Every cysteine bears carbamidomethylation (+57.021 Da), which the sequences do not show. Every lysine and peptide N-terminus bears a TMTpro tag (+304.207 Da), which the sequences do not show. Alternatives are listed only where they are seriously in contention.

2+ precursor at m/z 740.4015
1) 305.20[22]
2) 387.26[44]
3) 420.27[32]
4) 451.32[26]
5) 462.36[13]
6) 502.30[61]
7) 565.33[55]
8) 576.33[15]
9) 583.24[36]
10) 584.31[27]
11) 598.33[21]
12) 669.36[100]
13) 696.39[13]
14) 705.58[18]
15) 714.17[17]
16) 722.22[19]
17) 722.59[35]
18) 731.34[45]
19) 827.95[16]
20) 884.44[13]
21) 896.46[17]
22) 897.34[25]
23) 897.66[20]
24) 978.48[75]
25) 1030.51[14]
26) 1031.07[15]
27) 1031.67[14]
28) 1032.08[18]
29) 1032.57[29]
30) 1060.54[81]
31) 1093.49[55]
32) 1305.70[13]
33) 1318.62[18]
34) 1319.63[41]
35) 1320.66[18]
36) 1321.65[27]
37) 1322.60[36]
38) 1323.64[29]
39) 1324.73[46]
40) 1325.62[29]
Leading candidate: DGVSTVDDLVR, high, 99%
Elemental formula: C56[13C]7H107N15[15N]2O23 | Calculated mass: 1478.7901 Da | Error: -1.1 ppm | Intensity explained: 34% | Bonds covered: 5 of 10 | Order not shown by the fragments: G2-V3, S4-D7, L9-V10
Identified fragments:
* 387.26 = y3 +LVR
* 502.30 = y4 +D
* 1060.54 = y10
* 420.27 = b1 +D
* 576.33 = b3 +GV
* 978.48 = b7
* 1093.49 = b8 +D
* 1305.70 = b10 +LV
* 731.34 = parent-H2O^2

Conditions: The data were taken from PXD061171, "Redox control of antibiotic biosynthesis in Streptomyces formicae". The origin of the sample is Streptomyces formicae. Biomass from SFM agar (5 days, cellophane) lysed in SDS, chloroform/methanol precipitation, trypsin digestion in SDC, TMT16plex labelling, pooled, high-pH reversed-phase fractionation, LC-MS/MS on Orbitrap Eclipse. Experimental condition: material: whole-cell biomass; medium: SFM agar; time: 5 days growth. Digestion: trypsin. Spectra were recorded on Orbitrap Eclipse using CID fragmentation. Fragment masses are of low resolution, good to about 0.5 m/z.